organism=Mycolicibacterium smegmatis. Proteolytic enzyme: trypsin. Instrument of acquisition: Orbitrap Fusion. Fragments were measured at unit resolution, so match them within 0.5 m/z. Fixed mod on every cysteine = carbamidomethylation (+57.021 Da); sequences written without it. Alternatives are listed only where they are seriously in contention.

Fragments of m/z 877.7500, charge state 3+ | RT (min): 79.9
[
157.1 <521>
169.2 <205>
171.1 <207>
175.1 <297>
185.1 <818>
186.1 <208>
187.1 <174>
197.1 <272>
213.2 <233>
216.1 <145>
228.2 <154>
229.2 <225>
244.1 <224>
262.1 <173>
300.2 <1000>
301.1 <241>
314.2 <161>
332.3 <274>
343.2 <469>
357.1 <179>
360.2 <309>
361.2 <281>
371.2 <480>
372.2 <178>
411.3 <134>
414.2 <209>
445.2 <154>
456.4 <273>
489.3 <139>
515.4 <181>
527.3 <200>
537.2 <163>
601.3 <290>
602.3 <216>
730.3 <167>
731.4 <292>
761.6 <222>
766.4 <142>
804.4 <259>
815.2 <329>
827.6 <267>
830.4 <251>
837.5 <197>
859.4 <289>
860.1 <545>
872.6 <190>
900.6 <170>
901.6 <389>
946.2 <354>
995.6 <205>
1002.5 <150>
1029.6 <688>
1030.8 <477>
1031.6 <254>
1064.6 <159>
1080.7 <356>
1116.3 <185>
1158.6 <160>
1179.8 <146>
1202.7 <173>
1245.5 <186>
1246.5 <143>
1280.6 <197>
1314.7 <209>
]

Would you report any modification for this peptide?
Affirmative: oxidation on M23.

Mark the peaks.
- 175.1: y1 +R
- 197.1: y3 2+ +M[Oxidation]A
- 601.3: y5 +HA
- 830.4: y8 +GGD
- 1002.5: y10 +TA
- 1245.5: y12 +EN
- 761.6: y14 2+ +YL
- 859.4: y16 2+ +PV
- 1280.6: y24 2+
- 185.1: b2 +AL
- 300.2: b3 +D
- 371.2: b4 +A
- 901.6: b17 2+
- 229.2: y2-NH3
- 343.2: a4
- 157.1: a2 or y1-H2O
- 815.2: b15 2+ or b8
- 1246.5: y12 13C

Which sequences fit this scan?
ALDALDTDVPVYLENTAGGDHAM[Oxidation]AR
How sure: 0.99